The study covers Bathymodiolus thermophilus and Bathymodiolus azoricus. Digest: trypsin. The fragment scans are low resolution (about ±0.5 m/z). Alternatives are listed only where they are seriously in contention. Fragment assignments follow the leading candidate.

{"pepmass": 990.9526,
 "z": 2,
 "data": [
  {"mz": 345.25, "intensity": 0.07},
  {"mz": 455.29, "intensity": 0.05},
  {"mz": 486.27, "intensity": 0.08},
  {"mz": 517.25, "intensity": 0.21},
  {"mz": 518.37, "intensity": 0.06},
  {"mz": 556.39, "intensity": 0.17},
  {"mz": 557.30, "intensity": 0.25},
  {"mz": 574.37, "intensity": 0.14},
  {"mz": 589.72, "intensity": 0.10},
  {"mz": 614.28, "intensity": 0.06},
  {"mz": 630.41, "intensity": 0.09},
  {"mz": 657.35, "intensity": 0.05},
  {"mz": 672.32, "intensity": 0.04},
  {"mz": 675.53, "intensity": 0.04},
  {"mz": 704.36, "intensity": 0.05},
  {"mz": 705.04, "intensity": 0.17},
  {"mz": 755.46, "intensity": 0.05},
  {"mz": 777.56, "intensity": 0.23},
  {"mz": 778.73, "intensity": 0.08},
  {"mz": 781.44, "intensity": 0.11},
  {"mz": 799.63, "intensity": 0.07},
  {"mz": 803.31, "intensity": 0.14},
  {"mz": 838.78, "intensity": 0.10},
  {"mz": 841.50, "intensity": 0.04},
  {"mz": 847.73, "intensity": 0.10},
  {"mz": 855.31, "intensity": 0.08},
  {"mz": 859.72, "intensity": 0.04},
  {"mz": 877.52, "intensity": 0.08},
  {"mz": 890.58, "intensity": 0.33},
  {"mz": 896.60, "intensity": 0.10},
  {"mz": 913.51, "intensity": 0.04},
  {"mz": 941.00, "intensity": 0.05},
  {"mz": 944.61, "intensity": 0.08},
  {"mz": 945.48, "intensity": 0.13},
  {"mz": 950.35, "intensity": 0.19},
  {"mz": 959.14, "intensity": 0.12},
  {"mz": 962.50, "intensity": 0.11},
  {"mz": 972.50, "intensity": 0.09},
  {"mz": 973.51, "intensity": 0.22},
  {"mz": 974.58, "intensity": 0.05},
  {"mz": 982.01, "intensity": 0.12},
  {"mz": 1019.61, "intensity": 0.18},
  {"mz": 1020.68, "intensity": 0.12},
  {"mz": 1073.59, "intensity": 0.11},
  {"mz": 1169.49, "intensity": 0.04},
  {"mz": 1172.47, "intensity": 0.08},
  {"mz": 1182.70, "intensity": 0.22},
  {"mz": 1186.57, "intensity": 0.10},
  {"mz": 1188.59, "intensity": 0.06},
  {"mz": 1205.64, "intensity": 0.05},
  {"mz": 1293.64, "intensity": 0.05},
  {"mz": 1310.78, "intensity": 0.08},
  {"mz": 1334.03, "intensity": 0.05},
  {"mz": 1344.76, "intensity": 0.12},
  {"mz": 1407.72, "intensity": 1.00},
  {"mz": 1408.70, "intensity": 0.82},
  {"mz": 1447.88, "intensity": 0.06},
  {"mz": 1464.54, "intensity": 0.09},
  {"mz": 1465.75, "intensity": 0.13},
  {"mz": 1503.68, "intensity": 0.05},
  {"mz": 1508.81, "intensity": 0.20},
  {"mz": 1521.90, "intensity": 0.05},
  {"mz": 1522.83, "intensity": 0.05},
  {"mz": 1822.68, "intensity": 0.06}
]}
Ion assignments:
y3 345.25
y5 517.25
y6 630.41
y7 777.56
y8 890.58
y9 1019.61
y10 1182.70
y11 1310.78
y12 1407.72
y12^2 704.36
y13 1508.81
y15^2 847.73
b6 574.37
b9 962.50
b14 1521.90
y11-17 1293.64
b5-18 455.29
b6-18 556.39
b6-17 557.30
b8-18 781.44
b9-18 944.61
b9-17 945.48
b10-18 1073.59
b11-18 1186.57
b14-18 1503.68
precursor-18^2 982.01
y5 13C 518.37
y7 13C 778.73
y9 13C 1020.68
y12 13C 1408.70
b14 13C 1522.83
Candidates, best first: {"GDDANTPQYEIM[+15.9949]IGDVAR": "very strong"}
Mods: oxidation on M12
Molecular formula: C82H129N23O32S
Monoisotopic mass: 1979.8895 Da
Error: +0.6 ppm
Explained intensity: 66%
Cleavages seen: 12 of 17